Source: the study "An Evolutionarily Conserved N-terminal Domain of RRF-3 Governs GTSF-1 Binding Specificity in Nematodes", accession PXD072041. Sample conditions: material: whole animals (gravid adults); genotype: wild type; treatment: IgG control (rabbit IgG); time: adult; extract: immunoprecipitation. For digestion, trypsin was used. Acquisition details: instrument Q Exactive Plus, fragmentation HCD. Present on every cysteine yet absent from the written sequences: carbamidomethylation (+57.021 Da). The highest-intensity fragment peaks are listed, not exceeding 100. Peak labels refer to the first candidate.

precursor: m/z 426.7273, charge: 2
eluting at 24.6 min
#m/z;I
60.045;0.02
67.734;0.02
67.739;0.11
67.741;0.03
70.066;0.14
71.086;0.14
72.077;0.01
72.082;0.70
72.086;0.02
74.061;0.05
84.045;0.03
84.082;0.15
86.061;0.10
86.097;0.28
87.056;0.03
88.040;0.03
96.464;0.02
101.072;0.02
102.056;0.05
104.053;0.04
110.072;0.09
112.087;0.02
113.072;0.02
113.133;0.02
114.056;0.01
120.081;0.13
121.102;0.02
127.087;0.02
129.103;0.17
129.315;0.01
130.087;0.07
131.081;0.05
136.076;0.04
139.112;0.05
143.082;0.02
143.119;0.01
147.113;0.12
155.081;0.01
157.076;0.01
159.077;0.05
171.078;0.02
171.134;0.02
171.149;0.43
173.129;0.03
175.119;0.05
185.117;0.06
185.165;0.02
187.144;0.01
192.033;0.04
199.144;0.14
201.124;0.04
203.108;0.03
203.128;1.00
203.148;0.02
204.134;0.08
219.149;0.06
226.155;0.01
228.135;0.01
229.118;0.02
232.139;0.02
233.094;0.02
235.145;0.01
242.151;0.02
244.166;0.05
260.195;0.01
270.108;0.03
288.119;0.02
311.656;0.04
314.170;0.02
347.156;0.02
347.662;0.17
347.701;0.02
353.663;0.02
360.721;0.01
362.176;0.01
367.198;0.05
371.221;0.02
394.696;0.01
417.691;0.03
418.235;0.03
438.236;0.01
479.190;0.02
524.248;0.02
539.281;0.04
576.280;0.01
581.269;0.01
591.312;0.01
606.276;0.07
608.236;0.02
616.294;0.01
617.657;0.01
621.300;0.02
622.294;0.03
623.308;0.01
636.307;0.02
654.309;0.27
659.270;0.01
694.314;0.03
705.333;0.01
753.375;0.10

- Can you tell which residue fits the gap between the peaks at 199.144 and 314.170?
  The match is aspartate (D): gap 115.026, residue mass 115.027.

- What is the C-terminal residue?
  Lysine, written K.

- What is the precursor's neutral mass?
  That works out to 851.440 Da: (m/z − 1.00728) × 2.

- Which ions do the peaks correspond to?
  147.11,y1
204.13,y2
367.20,y3
438.24,y4
539.28,y5
654.31,y6
753.38,y7
199.14,b2
314.17,b3
129.10,y1-H2O
130.09,y1-NH3
636.31,y6-H2O
171.15,a2
270.11,int(DTA-H2O)
288.12,int(DTA)
72.08,imm. V
74.06,imm. T
84.08,imm. K-NH3
88.04,imm. D
136.08,imm. Y

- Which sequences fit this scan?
  VVDTAYGK, probability 99%

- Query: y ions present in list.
  y1, y2, y3, y4, y5, y6 and y7.

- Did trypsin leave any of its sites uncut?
  None present.

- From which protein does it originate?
  Carboxylic ester hydrolase (WBGene00304960, A0A8R1V5B6, Pristionchus pacificus), residues 12 to 19.